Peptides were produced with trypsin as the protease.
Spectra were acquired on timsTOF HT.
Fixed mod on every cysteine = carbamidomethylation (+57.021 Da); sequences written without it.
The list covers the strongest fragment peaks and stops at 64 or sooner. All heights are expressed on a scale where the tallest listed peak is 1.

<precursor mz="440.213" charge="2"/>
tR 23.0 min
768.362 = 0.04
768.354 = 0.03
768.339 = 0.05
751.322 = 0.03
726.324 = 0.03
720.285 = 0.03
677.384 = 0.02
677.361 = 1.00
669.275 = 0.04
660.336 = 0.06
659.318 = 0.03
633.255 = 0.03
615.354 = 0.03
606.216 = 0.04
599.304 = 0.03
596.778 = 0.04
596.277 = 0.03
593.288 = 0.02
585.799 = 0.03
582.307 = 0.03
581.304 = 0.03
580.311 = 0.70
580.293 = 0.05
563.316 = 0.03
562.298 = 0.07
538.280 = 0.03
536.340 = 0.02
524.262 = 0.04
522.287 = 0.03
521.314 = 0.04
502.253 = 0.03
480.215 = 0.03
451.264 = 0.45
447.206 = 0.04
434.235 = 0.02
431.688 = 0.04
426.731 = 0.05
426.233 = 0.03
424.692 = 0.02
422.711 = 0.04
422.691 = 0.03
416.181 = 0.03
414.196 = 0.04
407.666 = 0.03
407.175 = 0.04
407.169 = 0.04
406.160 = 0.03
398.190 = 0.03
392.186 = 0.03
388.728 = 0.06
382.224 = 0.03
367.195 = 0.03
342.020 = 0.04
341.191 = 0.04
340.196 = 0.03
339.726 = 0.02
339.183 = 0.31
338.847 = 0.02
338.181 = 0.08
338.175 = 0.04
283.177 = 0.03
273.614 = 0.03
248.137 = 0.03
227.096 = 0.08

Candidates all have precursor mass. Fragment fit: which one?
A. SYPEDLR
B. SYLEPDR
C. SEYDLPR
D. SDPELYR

Result: D, SDPELYR. A count of matched b and y ions gives 0 for A, 0 for B, 0 for C and 5 for D.

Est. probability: 95%
Fragment annotation:
338.181  y2
451.264  y3
580.311  y4
677.361  y5
339.183  y5^2
434.235  y3-17
562.298  y4-18
660.336  y5-17